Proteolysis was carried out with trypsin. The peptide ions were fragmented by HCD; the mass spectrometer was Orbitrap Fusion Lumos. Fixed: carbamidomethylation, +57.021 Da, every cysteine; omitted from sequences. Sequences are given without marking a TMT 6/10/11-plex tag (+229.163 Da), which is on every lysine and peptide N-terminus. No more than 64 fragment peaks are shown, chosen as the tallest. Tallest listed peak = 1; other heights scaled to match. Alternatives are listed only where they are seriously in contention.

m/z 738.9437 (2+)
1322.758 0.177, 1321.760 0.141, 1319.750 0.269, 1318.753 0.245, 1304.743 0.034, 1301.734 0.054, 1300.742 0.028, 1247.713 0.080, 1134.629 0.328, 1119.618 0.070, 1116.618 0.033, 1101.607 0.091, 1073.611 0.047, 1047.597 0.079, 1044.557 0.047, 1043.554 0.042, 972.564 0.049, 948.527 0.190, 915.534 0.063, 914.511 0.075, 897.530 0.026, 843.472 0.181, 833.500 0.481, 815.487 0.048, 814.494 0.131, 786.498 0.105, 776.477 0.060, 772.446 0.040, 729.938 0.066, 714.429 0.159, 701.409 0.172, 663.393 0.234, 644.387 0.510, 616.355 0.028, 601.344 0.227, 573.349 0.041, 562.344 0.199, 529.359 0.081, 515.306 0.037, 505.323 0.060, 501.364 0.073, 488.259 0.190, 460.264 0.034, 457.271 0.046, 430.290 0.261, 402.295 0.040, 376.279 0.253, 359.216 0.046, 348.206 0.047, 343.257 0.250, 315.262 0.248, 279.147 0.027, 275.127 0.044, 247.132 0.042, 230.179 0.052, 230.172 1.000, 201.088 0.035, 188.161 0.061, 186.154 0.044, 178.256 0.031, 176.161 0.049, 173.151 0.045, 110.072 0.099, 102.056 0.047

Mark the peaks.
376.28,y1
505.32,y2
562.34,y3
663.39,y4
776.48,y5
833.50,y6
948.53,y7
1047.60,y8
1134.63,y9
343.26,b1
430.29,b2
529.36,b3
644.39,b4
701.41,b5
814.49,b6
915.53,b7
972.56,b8
1101.61,b9
815.49,y6-H2O
1116.62,y9-H2O
897.53,b7-H2O
315.26,a1
402.30,a2
501.36,a3
786.50,a6
1073.61,a9
729.94,parent-H2O 2+
102.06,imm(E)
230.17,intact tag

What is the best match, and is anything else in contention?
ISVDGLTGEK (high, 99%)